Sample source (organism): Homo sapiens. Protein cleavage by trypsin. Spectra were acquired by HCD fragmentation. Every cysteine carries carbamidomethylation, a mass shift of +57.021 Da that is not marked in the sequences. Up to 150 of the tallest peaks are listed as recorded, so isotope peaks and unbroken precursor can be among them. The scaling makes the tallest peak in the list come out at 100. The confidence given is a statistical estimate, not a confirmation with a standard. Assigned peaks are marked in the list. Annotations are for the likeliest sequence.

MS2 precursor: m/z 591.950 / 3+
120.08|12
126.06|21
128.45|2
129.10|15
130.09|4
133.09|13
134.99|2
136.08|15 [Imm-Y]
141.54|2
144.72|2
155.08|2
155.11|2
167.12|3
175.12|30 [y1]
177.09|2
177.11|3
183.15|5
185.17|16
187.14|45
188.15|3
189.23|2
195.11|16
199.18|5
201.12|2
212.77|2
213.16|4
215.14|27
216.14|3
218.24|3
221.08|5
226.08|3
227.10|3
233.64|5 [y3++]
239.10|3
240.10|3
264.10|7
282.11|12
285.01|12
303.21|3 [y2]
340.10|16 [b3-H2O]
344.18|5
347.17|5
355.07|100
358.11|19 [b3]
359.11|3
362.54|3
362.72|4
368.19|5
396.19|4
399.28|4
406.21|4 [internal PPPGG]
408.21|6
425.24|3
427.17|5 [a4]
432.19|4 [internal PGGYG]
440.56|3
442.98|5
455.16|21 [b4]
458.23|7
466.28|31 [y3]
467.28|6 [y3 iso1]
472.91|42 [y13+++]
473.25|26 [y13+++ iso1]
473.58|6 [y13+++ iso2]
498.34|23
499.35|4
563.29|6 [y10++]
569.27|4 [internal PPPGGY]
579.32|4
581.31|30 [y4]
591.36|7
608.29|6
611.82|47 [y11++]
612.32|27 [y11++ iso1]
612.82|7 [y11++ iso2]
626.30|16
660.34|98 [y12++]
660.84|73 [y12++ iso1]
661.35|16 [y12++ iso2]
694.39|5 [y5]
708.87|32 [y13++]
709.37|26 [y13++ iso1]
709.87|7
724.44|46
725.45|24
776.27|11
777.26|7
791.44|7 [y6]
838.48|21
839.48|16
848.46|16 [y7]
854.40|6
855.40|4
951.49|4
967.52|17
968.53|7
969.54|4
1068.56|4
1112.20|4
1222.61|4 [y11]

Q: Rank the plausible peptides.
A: (-17.03)-QDMPPPGGYGPIDYKR
Assignment confidence: very high, 99%